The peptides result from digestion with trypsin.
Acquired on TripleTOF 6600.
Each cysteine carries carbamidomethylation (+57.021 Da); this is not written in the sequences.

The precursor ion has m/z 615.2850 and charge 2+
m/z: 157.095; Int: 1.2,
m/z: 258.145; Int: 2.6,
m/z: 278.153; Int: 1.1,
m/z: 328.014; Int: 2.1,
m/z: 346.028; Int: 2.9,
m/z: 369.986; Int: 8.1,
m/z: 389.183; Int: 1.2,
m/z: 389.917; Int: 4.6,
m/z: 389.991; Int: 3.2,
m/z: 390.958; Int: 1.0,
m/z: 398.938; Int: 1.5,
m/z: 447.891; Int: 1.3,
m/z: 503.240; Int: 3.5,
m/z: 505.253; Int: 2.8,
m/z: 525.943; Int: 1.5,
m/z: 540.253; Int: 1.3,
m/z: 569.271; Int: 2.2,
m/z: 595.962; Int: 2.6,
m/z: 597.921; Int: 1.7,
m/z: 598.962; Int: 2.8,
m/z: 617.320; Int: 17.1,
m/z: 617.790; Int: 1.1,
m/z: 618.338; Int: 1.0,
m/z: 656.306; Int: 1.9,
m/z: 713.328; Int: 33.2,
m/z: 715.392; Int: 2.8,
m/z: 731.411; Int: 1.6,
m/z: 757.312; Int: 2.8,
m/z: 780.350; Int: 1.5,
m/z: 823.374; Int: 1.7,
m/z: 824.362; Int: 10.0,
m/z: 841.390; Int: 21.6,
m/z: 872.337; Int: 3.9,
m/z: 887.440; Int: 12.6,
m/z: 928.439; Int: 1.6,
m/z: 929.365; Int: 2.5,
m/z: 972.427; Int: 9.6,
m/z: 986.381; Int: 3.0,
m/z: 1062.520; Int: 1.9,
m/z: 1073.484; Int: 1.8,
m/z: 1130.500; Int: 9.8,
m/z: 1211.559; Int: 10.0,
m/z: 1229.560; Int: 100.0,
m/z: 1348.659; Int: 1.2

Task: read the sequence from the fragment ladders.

Converting the precursor at m/z 615.2850 (2+) to neutral mass gives 1228.555 Da.

y series (read from the C-terminus; start 19.018, water plus a proton):
y2 278.153: +259.135 = a gap that fits K + M (order open)
y4 569.271: +291.118 = a gap that fits Q + Y (order open)
y5 656.306: +87.035 = S
y6 713.328: +57.022 = G
y7 841.390: +128.062 = Q
y8 972.427: +131.037 = M
y9 1073.484: +101.057 = T
y10 1130.500: +57.016 = G
Subtract the last y ion from the whole peptide (MH+): 99.06 = V

Reading the b ions from the N-terminus, with a proton (1.007) as the start:
b(n) 157.095: +156.088 = a gap that fits R, or G + V (order open)
b(n) 258.145: +101.050 = T
b(n) 389.183: +131.038 = M
b(n) 824.362: +435.179 = a gap, left open
Delta mass, final b ion to full peptide (MH+ minus water): 387.19 = a gap, left open

b 824.362 plus y 569.271 differs from the neutral mass plus two protons by 163.06 = Y
b 824.362 plus y 278.153 differs from the neutral mass plus two protons by 128.05 = Q

Result: VGTMQGSYQ{259.135}, incomplete where a mass is shown.

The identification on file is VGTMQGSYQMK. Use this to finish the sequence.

259.135 = MK (calculated 259.135)
Its calculated mass is 1228.558 Da, and the precursor gives 1228.555.

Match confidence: 0.99
What each peak is: precursor at 1229.560 | y6 at 713.328 | y7 at 841.390 | b8 at 824.362 | y10 at 1130.500 | y8 at 972.427 | b3 at 258.145 | y4 at 569.271 | y5 at 656.306 | y9 at 1073.484 | y7-H2O at 823.374 | b4 at 389.183 | b2 at 157.095 | y2 at 278.153